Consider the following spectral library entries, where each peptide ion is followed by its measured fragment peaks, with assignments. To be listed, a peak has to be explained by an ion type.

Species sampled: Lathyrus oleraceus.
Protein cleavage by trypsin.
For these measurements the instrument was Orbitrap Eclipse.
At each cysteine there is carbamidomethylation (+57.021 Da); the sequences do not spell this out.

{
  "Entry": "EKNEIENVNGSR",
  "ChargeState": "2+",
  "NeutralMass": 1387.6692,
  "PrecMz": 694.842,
  "mass_to_charge": [158.092, 175.119, 240.134, 319.171, 372.189, 433.216, 501.227, 532.280, 630.316, 646.327, 775.371, 888.454, 1017.502, 1131.541],
  "abundance": [12, 100, 63, 13, 9, 23, 11, 12, 9, 29, 73, 36, 24, 23],
  "annotation": ["y1-NH3", "y1", "b2-H2O", "y3", "b3", "y4", "b4", "y5", "y11(2+)", "y6", "y7", "y8", "y9", "y10"]
}
Reliability: 0.99

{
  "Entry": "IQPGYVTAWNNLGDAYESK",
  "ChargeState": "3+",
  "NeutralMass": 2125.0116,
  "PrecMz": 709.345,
  "mass_to_charge": [129.102, 136.076, 147.113, 159.092, 225.124, 234.145, 242.150, 318.145, 345.178, 363.188, 417.214, 518.263, 526.252, 589.299, 597.290, 712.319, 769.338, 830.440, 882.423, 996.465, 1093.480, 1110.508, 1296.586],
  "abundance": [14, 29, 10, 41, 25, 31, 61, 38, 14, 12, 27, 9, 19, 18, 28, 13, 100, 16, 37, 27, 12, 26, 15],
  "annotation": ["y1-H2O", "imm(Y)", "y1", "imm(W)", "b2-NH3", "y2", "b2", "internal-PGY", "y3-H2O", "y3", "internal-PGYV", "internal-PGYVT", "y4", "internal-PGYVTA", "y5", "y6", "y7", "b8", "y8", "y9", "y10-NH3", "y10", "y11"]
}
Reliability: 0.99

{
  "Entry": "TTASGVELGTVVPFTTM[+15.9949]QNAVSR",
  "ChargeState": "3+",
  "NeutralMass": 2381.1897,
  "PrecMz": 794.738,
  "mass_to_charge": [157.097, 175.108, 185.092, 203.103, 217.134, 245.128, 256.129, 262.151, 328.166, 346.177, 361.220, 432.257, 499.253, 517.263, 546.300, 602.310, 625.305, 628.295, 634.310, 646.306, 674.360, 683.844, 741.378, 757.396, 759.392, 798.402, 816.411, 821.394, 858.445, 899.443, 917.459, 922.441, 959.490, 998.516, 1006.470, 1016.524, 1023.489, 1097.581, 1106.558, 1170.557, 1203.611, 1249.601, 1267.610, 1302.679, 1366.678],
  "abundance": [4, 7, 9, 8, 18, 13, 7, 14, 4, 7, 7, 6, 7, 7, 11, 9, 15, 7, 69, 10, 18, 9, 8, 8, 8, 7, 6, 13, 13, 33, 10, 20, 16, 19, 4, 6, 27, 6, 9, 13, 66, 7, 100, 4, 7],
  "annotation": ["internal-GV", "a2", "b2-H2O", "b2", "internal-PF-CO", "internal-PF", "b3-H2O", "y2", "internal-PFT-H2O", "internal-PFT", "y3", "y4", "b6-H2O", "b6", "y5", "y11-CH4SO(2+)", "y11-H2O(2+)", "b7-H2O", "y11(2+)", "b7", "y6", "y12(2+)", "b8-H2O", "y7-CH4SO", "b8", "b9-H2O", "b9", "y7", "y8-CH4SO", "b10-H2O", "b10", "y8", "y9-CH4SO", "b11-H2O", "y9-NH3", "b11", "y9", "b12-H2O", "y10-CH4SO", "y10", "y11-CH4SO", "y11-H2O", "y11", "y12-CH4SO", "y12"]
}
Reliability: 0.99